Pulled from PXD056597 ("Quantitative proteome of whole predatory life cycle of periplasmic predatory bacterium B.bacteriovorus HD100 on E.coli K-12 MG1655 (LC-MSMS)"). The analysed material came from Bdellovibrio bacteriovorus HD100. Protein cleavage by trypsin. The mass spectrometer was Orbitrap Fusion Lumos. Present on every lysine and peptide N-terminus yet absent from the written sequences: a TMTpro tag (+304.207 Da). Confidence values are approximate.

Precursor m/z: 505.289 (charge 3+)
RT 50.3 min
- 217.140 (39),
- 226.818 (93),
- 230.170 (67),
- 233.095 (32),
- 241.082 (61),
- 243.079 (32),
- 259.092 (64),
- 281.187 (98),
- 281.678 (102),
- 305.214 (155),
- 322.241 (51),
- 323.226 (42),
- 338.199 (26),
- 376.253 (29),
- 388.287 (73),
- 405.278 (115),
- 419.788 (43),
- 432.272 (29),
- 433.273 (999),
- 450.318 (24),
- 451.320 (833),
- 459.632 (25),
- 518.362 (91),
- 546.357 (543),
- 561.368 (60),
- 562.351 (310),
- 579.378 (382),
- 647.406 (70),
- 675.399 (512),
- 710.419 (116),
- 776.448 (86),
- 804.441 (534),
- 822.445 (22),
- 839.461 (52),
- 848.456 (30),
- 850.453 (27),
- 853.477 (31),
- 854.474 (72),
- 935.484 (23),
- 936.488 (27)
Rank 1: QIEEMQK
Confidence: very high, 99%
PTMs: only the fixed ones; Calculated monoisotopic mass: 1512.8467 Da; Bond coverage: 6 of 6; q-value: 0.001; Protein: Outer membrane protein beta-barrel domain-containing protein (Bd3226, Q6MID6); Position in protein: 83-89; Measured neutral mass: 1512.845 Da
Fragment matches:
y1: 451.320
y2: 579.378
y3: 710.419
y4: 839.461
b1: 433.273
b2: 546.357
b3: 675.399
b4: 804.441
b5: 935.484
y2-18: 561.368
y2-17: 562.351
y2-17^2: 281.678
a1: 405.278
a2: 518.362
a3: 647.406
a4: 776.448
int. EE-18: 241.082
int. EE: 259.092
intact tag: 305.214